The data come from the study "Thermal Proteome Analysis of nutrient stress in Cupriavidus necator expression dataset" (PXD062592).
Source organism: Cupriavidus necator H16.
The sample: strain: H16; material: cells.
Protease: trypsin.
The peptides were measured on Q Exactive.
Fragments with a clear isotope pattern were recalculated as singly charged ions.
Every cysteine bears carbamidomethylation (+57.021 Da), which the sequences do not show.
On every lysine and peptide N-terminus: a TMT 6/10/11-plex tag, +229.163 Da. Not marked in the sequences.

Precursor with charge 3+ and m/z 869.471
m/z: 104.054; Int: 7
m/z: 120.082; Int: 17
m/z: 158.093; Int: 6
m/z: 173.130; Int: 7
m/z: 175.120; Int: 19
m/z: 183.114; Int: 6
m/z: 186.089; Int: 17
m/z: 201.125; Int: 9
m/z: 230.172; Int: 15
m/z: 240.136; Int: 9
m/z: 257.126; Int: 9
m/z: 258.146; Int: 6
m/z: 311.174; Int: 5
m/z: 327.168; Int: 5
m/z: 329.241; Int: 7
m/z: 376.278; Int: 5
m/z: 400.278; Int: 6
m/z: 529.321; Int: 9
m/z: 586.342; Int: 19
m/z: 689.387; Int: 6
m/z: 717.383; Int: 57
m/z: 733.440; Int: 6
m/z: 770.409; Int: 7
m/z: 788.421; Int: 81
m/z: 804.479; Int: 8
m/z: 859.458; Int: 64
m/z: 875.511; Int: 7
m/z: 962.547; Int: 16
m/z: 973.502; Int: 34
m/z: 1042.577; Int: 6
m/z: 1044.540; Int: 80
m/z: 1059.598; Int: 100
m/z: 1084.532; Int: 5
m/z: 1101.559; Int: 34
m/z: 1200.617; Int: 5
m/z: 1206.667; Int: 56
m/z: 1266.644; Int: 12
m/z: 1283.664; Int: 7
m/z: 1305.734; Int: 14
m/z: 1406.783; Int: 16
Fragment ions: {"y1 +R": 175.120, "y6": 733.440, "y7 +A": 804.479, "y8 +A": 875.511, "y9 +S": 962.547, "y10 +P": 1059.598, "y11 +F": 1206.667, "y12 +V": 1305.734, "y13 +T": 1406.783, "b1 +V": 329.241, "b2 +A": 400.278, "b3 +E": 529.321, "b4 +G": 586.342, "b5 +M": 717.383, "b6 +A": 788.421, "b7 +A": 859.458, "b8 +N": 973.502, "b9 +A": 1044.540, "b10 +G": 1101.559, "y1-NH3": 158.093, "y10-NH3": 1042.577, "b6-H2O": 770.409, "b10-NH3": 1084.532, "b12-H2O": 1283.664, "a5": 689.387, "VT-CO internal": 173.130, "VT-H2O internal": 183.114, "AN internal": 186.089, "VT internal": 201.125, "GVT-H2O internal": 240.136, "AAN internal": 257.126, "GVT internal": 258.146, "PSAA internal": 327.168, "imm(M)": 104.054, "imm(F)": 120.082, "intact tag": 230.172}
Peptide matches: {"VAEGMAANAGVTVFPSAANFLLAR": "high, 99%"}
PTMs: only the fixed ones; Molecular formula: C114[13C]4H189N30[15N]O33S; Monoisotopic mass: 2605.3889 Da; Explained intensity: 97%; Cleavages seen: 19 of 23; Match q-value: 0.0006; Protein's organism: Cupriavidus necator; Observed mass: 2605.391 Da; Order not fixed by the main ion series: N19-A23